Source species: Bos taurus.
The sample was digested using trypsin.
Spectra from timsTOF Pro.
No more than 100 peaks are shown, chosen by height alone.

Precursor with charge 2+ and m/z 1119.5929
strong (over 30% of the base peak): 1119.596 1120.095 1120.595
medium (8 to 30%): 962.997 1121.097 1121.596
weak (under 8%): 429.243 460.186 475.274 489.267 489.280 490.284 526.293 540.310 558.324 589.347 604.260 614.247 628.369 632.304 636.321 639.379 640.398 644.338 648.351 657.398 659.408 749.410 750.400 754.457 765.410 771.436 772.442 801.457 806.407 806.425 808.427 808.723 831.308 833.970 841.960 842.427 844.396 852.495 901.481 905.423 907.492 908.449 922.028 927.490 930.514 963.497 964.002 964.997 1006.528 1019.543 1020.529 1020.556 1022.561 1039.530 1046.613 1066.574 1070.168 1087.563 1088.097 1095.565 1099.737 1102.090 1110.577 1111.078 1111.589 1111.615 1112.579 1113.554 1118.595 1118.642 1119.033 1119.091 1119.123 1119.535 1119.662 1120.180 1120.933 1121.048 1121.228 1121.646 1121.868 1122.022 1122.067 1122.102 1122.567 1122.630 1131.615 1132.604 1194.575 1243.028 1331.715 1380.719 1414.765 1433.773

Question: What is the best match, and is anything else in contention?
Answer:
#1 ISLPFVNSSVSSLTGLM[Oxidation]SNIR [99%]

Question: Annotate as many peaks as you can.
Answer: 1120.095 prec++ M+1; 1119.596 prec++; 1120.595 prec++ M+2; 1121.097 prec++ M+3; 962.997 y(18)++; 963.497 y(18)++ M+1; 964.002 y(18)++ M+2; 657.398 b(6); 1019.543 y(19)++; 1414.765 b(14)-H2O; 558.324 b(5); 639.379 b(6)-H2O; 489.280 y(4); 1331.715 b(13); 1111.078 prec-H2O++ M+1; 636.321 y(5); 1111.589 prec-H2O++ M+2; 1131.615 b(11); 1110.577 prec-H2O++; 1380.719 y(13); 806.425 y(7); 771.436 b(7); 540.310 b(5)-H2O; 632.304 int PFVNSS; 749.410 y(6); 927.490 b(9)-H2O

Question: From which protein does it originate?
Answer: BPI fold containing family A, member 2C (BSP30C, Q0PH99), residues 180 to 200.

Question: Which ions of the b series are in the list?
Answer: b5, b6, b7, b11 and b13.